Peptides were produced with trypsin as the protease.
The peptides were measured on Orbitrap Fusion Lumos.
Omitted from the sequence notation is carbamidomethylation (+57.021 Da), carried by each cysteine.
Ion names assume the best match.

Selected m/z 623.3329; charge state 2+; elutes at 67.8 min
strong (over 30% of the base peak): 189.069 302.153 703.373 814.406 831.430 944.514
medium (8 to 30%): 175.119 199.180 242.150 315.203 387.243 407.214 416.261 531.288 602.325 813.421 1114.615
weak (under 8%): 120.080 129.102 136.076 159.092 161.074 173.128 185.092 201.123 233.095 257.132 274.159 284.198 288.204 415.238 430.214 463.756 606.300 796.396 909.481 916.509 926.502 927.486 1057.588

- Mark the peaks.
  161.074 -> a2; 175.119 -> y1; 189.069 -> b2; 242.150 -> internal IQ; 274.159 -> a3; 284.198 -> internal GLI; 288.204 -> y2; 302.153 -> b3; 387.243 -> a4; 407.214 -> y7-H2O²⁺; 415.238 -> b4; 416.261 -> y3; 463.756 -> y8-H2O²⁺; 531.288 -> y4; 602.325 -> y5; 703.373 -> y6; 813.421 -> y7-H2O; 814.406 -> y7-NH3; 831.430 -> y7; 926.502 -> y8-H2O; 927.486 -> y8-NH3; 944.514 -> y8; 1114.615 -> y10

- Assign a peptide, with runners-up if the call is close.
  - MGLIQTADQLR | 0.99